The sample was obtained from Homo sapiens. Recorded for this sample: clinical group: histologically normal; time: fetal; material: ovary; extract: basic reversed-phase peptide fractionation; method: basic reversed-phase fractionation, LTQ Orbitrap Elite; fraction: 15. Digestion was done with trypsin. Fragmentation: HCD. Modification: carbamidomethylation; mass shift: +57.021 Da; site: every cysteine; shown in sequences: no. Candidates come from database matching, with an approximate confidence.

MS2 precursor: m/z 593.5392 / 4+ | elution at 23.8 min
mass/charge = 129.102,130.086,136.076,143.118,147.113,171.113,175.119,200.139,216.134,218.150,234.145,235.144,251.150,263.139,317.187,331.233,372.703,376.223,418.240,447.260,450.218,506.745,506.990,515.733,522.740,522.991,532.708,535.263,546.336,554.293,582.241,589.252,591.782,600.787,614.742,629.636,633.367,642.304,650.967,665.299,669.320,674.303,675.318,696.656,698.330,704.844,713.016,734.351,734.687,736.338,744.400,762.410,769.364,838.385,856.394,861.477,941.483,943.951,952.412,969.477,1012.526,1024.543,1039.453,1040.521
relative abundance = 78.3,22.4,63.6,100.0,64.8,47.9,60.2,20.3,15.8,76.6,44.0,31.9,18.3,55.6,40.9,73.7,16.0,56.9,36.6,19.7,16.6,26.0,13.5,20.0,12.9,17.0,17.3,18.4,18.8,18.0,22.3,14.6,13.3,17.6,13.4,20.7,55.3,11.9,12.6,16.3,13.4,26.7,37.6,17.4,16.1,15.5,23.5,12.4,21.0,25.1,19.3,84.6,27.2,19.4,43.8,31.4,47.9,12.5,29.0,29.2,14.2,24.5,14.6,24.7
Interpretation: AVIHYRDDETM[Oxidation]YVESKKDR
Posterior probability: 99%
Formula: C101H159N29O35S; Calculated mass: 2370.1274 Da; Error: +0.1 ppm; Share of listed intensity explained: 39%; Taxon: Homo sapiens; Observed mass: 2370.128 Da
Explained peaks:
- 143.118: a2
- 762.410: y6
- 136.076: imm Y
- 175.119: y1
- 633.367: y5
- 171.113: b2
- 317.187: y5++
- 418.240: y3
- 861.477: y7
- 674.303: b11++
- 1024.543: y8
- 734.687: y17+++ iso1
- 744.400: y6-H2O
- 546.336: y4
- 600.787: b10++
- 696.656: y16+++
- 522.991: y16++++ iso1
- 665.299: b11-H2O++
- 372.703: y6-H2O++
- 591.782: b10-H2O++
- 522.740: y16++++
- 650.967: y15+++
- 734.351: y17+++